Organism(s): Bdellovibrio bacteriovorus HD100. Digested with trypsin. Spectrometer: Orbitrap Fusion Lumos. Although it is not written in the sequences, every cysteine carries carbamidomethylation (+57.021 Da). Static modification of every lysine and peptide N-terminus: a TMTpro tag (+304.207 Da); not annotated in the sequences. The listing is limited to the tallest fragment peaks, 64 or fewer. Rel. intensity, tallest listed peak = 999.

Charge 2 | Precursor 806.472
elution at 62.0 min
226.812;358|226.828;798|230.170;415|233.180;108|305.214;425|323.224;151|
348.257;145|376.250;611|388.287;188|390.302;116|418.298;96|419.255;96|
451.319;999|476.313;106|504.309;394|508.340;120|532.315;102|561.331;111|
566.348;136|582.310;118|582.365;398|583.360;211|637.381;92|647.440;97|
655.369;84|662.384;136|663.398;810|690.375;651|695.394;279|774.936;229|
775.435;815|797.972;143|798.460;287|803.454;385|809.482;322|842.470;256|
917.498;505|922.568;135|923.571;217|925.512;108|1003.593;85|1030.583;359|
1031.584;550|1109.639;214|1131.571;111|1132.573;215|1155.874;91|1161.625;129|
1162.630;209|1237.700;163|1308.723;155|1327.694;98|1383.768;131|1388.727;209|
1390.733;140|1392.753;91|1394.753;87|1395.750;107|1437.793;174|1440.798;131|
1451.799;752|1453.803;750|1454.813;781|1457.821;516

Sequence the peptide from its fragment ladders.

The neutral mass calculated from the precursor m/z 806.472 and charge 2+ is 1610.929 Da.

y ladder, read from the C-terminal end, beginning with water plus a proton (19.018):
y1 451.319: +432.301 = K(+304.21)
y2 582.365: +131.046 = M
y4 809.482: +227.117 = a gap consistent with L/I + N, or Q + V
y5 922.568: +113.086 = L/I
Taking the last y ion from MH+ leaves 689.37 = an unresolved gap

From a start of one proton (1.007), the b ions read from the N-terminal end:
b1 376.250: +375.243 = A with the terminal +304.21
b2 504.309: +128.059 = Q
b3 561.331: +57.022 = G
b4 690.375: +129.044 = E
b5 803.454: +113.079 = L/I
b6 917.498: +114.044 = N
b7 1030.583: +113.085 = L/I
b8 1161.625: +131.042 = M
Whole peptide (MH+, less water) minus the last b ion: 432.30 = K(+304.21)

The matched sequence, AQGEINIMK, has a theoretical mass of 1610.931 Da. These steps cannot tell L from I.

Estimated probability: 99%
What each peak is: 305.214 whole tag; 348.257 a1; 376.250 b1; 451.319 y1; 476.313 a2; 504.309 b2; 561.331 b3; 582.365 y2; 690.375 b4; 803.454 b5; 809.482 y4; 917.498 b6; 922.568 y5; 1030.583 b7; 1161.625 b8